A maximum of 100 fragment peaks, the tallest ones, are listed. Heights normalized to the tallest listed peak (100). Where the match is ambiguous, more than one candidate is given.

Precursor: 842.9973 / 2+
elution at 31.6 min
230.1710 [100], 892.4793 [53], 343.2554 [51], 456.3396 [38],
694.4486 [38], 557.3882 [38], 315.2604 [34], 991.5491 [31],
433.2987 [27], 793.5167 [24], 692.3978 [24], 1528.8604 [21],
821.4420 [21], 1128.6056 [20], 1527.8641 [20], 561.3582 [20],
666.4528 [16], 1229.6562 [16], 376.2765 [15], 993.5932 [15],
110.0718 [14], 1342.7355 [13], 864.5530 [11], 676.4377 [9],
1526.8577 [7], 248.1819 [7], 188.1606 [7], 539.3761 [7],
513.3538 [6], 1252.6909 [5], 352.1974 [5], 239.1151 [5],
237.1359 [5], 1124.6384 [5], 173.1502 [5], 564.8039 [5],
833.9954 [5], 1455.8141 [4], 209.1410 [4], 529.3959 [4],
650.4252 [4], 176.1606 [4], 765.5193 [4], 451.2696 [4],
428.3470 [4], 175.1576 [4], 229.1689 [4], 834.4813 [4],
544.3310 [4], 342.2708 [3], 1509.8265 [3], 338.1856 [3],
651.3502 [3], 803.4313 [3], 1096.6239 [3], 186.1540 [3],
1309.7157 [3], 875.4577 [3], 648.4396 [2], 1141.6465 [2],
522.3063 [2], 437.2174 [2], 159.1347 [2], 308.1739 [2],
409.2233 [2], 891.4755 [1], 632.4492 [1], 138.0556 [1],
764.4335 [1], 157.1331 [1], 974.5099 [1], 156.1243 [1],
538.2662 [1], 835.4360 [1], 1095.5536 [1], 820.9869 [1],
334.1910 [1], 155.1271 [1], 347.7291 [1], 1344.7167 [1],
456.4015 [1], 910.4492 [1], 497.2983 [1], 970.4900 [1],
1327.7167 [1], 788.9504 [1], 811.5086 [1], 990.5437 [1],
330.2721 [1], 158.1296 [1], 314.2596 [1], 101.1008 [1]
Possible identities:
  (tmt)-ILTHVAEMQGK(tmt) [very high, 99%]
PTMs: a TMT 6/10/11-plex tag on the N-terminus and a TMT 6/10/11-plex tag on K11 | Mass error: +3.1 ppm | Matched intensity: 83% | Protein: SUN domain-containing protein 2 (SUN2, Q9UH99) | Protein positions: 492-502 | Neutral mass: 1683.980 Da | Residues whose order the peaks leave open: none
Interpreted peaks: 110.0718 immonium H, 209.1410 int(HV-CO), 230.1710 cleaved tag, 237.1359 int(HV), 239.1151 int(TH), 308.1739 int(HVA), 315.2604 a(1), 334.1910 int(LTH-H2O), 338.1856 int(THV), 343.2554 b(1), 352.1974 int(LTH), 376.2765 y(1), 409.2233 int(THVA), 428.3470 a(2), 433.2987 y(2), 437.2174 int(HVAE), 451.2696 int(LTHV), 456.3396 b(2), 497.2983 b(7)++, 529.3959 a(3), 539.3761 b(3)-H2O, 544.3310 y(3)-NH3, 557.3882 b(3), 561.3582 y(3), 564.8039 y(8)++, 666.4528 a(4), 676.4377 b(4)-H2O, 692.3978 y(4), 694.4486 b(4), 765.5193 a(5), 793.5167 b(5), 803.4313 y(5)-H2O, 821.4420 y(5), 833.9954 precursor-H2O++, 834.4813 precursor-NH3++, 864.5530 b(6), 875.4577 y(6)-NH3, 892.4793 y(6), 991.5491 y(7), 993.5932 b(7), 1124.6384 b(8), 1128.6056 y(8), 1229.6562 y(9), 1252.6909 b(9), 1309.7157 b(10), 1342.7355 y(10)

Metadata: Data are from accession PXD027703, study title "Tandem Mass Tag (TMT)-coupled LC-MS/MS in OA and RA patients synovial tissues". Source species: Homo sapiens. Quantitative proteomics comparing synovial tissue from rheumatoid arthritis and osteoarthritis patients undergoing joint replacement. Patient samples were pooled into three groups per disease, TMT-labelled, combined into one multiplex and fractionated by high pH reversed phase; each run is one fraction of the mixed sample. Sample conditions: run type: fraction series; material: synovial tissue; mixed groups: rheumatoid arthritis pools and osteoarthritis pools; extract: high pH reversed-phase peptide fraction. Cleavage enzyme: trypsin. Which instrument and fragmentation? Q Exactive and HCD.